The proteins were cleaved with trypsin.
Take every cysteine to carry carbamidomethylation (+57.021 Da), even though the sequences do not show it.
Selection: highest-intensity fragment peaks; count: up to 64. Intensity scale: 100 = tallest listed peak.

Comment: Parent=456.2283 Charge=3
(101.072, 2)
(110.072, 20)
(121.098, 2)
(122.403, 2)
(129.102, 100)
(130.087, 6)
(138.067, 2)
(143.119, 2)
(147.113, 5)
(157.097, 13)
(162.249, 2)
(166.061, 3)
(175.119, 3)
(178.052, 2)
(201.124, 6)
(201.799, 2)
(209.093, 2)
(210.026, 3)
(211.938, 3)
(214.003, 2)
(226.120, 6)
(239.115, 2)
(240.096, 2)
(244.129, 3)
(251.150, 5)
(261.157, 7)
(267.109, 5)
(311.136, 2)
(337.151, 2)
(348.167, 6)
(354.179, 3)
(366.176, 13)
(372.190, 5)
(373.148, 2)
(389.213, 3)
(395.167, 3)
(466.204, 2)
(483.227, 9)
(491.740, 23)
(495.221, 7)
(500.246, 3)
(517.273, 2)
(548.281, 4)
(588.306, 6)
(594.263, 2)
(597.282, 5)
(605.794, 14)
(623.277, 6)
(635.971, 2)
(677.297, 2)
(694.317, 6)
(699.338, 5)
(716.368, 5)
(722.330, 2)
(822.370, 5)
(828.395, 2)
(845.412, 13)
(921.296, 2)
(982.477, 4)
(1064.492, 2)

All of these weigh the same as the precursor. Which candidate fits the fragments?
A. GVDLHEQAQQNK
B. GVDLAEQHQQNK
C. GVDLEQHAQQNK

It's A: GVDLHEQAQQNK. b and y ions matched to peaks: 12 for A, 9 for B and 10 for C.

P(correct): 99%
Annotation:
m/z 147.113: y1
m/z 261.157: y2
m/z 389.213: y3
m/z 517.273: y4
m/z 588.306: y5
m/z 716.368: y6
m/z 845.412: y7
m/z 982.477: y8
m/z 491.740: y8(2+)
m/z 548.281: y9(2+)
m/z 605.794: y10(2+)
m/z 157.097: b2
m/z 130.087: y1-17
m/z 372.190: y3-17
m/z 500.246: y4-17
m/z 699.338: y6-17
m/z 483.227: y8-17(2+)
m/z 597.282: y10-17(2+)
m/z 129.102: a2
m/z 244.129: a3
m/z 239.115: internal HE-28
m/z 251.150: internal LH
m/z 267.109: internal HE
m/z 366.176: internal DLH
m/z 395.167: internal HEQ
m/z 466.204: internal HEQA
m/z 495.221: internal DLHE
m/z 101.072: Q immonium
m/z 110.072: H immonium